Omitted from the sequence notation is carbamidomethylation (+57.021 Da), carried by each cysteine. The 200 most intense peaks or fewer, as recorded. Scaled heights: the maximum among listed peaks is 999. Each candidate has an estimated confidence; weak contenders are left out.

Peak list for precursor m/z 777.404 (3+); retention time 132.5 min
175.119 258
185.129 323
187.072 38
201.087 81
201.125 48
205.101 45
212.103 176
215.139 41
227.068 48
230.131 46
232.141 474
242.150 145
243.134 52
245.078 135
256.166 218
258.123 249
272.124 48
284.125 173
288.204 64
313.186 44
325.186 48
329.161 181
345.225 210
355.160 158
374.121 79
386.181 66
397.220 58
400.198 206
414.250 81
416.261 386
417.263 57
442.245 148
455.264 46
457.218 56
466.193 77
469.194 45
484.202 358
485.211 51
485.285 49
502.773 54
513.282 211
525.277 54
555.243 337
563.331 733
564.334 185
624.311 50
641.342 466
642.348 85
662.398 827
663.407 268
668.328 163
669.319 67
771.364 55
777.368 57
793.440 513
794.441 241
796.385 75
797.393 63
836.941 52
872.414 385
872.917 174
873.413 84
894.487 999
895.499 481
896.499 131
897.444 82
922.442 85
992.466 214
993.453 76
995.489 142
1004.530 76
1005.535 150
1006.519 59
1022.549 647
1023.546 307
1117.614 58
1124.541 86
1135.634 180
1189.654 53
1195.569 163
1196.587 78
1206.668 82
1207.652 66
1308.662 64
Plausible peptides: {"LAAWAQPADAEALQTMVFAIGR": 0.99}
PTMs: none
Formula: C105H164N28O30S
Monoisotopic mass: 2329.1889 Da
Share of listed intensity explained: 79%
Bond coverage: 17 of 21
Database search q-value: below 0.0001
Protein's organism: Paracoccus denitrificans
Precursor neutral mass: 2329.190 Da
Matched peaks: y1 (175.12), b2 (185.13), int. AD (187.07), int. AE (201.09), int. AW-CO (230.13), y2 (232.14), int. LQ (242.15), b3 (256.17), int. AW (258.12), int. AEA (272.12), int. PAD (284.13), int. ALQ (313.19), int. AAW (329.16), y3 (345.23), int. PADA (355.16), int. WAQ (386.18), y7++ (397.22), int. AAWA (400.20), a4 (414.25), y4 (416.26), y4 iso1 (417.26), b4 (442.25), int. AWAQ (457.22), int. PADAE (484.20), int. PADAE iso1 (485.21), a5 (485.29), y9-H2O++ (502.77), b5 (513.28), int. PADAEA (555.24), y5 (563.33), y5 iso1 (564.33), b6-NH3 (624.31), b6 (641.34), b6 iso1 (642.35), y6 (662.40), y6 iso1 (663.41), y7 (793.44), y7 iso1 (794.44), y8 (894.49), y8 iso1 (895.50), y8 iso2 (896.50), b10 (995.49), y9-H2O (1004.53), y9 (1022.55), y9 iso1 (1023.55), y10-H2O (1117.61), b11 (1124.54), y10 (1135.63), b12 (1195.57), y11 (1206.67), b13 (1308.66)

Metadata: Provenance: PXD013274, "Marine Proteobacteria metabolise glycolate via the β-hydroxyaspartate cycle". The biological material was derived from Paracoccus denitrificans PD1222. For digestion, trypsin was used. Data were collected on Q Exactive.